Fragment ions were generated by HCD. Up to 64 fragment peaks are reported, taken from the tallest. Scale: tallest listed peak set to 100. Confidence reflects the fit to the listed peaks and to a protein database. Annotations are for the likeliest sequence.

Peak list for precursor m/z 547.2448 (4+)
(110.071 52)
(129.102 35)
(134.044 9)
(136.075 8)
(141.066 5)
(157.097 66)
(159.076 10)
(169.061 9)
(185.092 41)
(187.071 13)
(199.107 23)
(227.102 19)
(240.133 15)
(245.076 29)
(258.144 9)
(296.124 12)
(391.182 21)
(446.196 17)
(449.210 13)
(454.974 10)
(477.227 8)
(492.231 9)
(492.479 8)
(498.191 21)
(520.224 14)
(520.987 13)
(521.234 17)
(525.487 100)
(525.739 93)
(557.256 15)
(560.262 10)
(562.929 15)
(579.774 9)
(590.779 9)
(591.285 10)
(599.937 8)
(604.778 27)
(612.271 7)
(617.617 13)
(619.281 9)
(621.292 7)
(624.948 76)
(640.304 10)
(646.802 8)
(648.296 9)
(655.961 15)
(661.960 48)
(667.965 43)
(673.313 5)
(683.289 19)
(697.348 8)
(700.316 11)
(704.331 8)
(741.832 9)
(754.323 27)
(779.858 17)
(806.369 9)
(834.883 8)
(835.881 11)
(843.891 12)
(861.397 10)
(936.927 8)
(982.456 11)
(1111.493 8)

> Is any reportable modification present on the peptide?
Negative.

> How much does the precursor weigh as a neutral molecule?
It comes to 2184.950 Da, via (m/z − 1.00728) × 4.

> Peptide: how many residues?
Number of residues: 19.

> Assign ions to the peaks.
* 110.071 = imm. H
* 134.044 = y1
* 136.075 = imm. Y
* 157.097 = a2
* 159.076 = internal-EG-CO
* 169.061 = internal-EG-H2O
* 185.092 = b2
* 187.071 = internal-EG
* 199.107 = internal-PE-CO
* 227.102 = internal-PE
* 240.133 = internal-EK-H2O
* 245.076 = y2-H2O
* 258.144 = internal-EK
* 296.124 = b3-H2O
* 391.182 = y3
* 446.196 = y7^2
* 477.227 = y12^3
* 520.224 = y4
* 525.487 = y18^4
* 525.739 = y18^4 iso1
* 562.929 = y14^3
* 579.774 = y10^2
* 624.948 = y16^3
* 648.296 = b12^2
* 667.965 = y17^3
* 683.289 = y5
* 700.316 = y18^3
* 754.323 = y6
* 779.858 = y13^2
* 834.883 = y14-H2O^2
* 843.891 = y14^2
* 936.927 = y16^2

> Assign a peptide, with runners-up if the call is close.
SPEGEQEDRPGLHAYEKED
How sure: confident
Could also be: none